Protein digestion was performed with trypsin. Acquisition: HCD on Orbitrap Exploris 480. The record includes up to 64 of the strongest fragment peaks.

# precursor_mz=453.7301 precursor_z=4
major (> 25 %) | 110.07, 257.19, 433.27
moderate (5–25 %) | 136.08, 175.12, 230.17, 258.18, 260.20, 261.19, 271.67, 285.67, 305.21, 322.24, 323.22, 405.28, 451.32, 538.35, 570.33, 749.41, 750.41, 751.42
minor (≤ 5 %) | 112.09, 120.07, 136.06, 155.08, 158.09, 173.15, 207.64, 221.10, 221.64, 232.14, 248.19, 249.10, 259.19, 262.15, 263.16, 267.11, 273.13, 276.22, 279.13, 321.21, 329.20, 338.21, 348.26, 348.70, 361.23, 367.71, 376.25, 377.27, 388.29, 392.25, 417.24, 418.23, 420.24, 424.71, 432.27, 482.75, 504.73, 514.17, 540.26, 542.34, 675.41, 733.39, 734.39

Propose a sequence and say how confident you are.
#1 [+304.2071]-QHYN[+0.9840]C[+57.0215]EHSK[+304.2071]	very high

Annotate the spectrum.
110.07 (immonium H), 136.08 (immonium Y), 249.10 (int. EH-H2O), 267.11 (int. EH), 285.67 (b2^2), 305.21 (intact tag), 329.20 (y3-H2O^2), 338.21 (y3^2), 405.28 (a1), 424.71 (b4^2), 433.27 (b1), 451.32 (y1), 482.75 (y5^2), 504.73 (b5^2), 514.17 (int. C[+57.0215]EHS), 538.35 (y2), 540.26 (y6^2), 542.34 (a2), 570.33 (b2), 675.41 (y3), 733.39 (b3)